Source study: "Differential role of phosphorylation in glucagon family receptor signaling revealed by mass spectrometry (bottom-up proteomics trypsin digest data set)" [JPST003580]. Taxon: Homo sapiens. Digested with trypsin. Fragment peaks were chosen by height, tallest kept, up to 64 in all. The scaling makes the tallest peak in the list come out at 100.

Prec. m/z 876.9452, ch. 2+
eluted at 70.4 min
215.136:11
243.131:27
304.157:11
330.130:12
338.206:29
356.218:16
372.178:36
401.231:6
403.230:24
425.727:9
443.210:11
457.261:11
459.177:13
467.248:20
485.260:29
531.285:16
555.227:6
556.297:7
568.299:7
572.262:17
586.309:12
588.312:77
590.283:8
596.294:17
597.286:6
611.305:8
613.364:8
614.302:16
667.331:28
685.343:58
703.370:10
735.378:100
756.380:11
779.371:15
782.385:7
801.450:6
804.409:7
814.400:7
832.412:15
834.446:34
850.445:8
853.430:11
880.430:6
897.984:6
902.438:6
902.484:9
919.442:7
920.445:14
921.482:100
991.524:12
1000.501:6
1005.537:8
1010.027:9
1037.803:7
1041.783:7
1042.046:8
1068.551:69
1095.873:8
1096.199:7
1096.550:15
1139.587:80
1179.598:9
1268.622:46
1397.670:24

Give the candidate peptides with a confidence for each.
* ELLEEAFSVFGQVER (99%)

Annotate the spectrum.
{"215.136": "a2", "243.131": "b2", "304.157": "y2", "330.130": "internal-EEA", "338.206": "b3-H2O", "356.218": "b3", "372.178": "internal-LEE", "403.230": "y3", "443.210": "internal-LEEA", "467.248": "b4-H2O", "485.260": "b4", "531.285": "y4", "586.309": "a5", "588.312": "y5", "596.294": "b5-H2O", "614.302": "b5", "667.331": "b6-H2O", "685.343": "b6", "735.378": "y6", "804.409": "a7", "814.400": "b7-H2O", "832.412": "b7", "834.446": "y7", "919.442": "b8", "921.482": "y8", "1000.501": "b9-H2O", "1068.551": "y9", "1139.587": "y10", "1268.622": "y11", "1397.670": "y12"}